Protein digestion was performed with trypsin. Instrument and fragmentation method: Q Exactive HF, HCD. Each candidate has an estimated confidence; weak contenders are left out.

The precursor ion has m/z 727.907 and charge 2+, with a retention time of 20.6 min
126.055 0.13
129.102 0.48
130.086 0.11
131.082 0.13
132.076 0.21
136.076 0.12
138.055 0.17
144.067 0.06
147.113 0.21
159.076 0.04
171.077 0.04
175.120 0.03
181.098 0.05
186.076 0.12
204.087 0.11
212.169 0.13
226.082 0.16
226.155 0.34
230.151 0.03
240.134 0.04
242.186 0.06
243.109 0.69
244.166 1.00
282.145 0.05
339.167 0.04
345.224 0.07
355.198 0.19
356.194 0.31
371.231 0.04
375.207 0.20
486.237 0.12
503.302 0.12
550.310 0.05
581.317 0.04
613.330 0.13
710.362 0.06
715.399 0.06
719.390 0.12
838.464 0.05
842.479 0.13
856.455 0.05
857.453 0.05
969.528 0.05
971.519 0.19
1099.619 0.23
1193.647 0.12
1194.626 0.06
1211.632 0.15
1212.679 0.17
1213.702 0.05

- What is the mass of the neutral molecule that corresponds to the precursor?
  From (m/z − 1.00728) × 2 we get 1453.799 Da.

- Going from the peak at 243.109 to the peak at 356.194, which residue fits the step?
  Difference 113.085, in line with leucine or isoleucine (L/I) (residue mass 113.084).

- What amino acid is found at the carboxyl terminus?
  K = lysine.

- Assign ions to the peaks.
  147.113 = y1, 244.166 = y2, 375.207 = y3, 503.302 = y4, 842.479 = y7, 971.519 = y8, 1099.619 = y9, 550.310 = y9(2+), 243.109 = b2, 356.194 = b3, 613.330 = b5, 1211.632 = b10, 129.102 = y1-H2O, 130.086 = y1-NH3, 226.155 = y2-H2O, 226.082 = b2-NH3, 339.167 = b3-NH3, 355.198 = b6-NH3(2+), 1193.647 = b10-H2O, 1194.626 = b10-NH3, 719.390 = prec-NH3(2+), 242.186 = internal-LK, 371.231 = internal-LKE, 486.237 = internal-PEKM

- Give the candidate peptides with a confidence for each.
  NQLKELPEKMPK (confidence 0.99)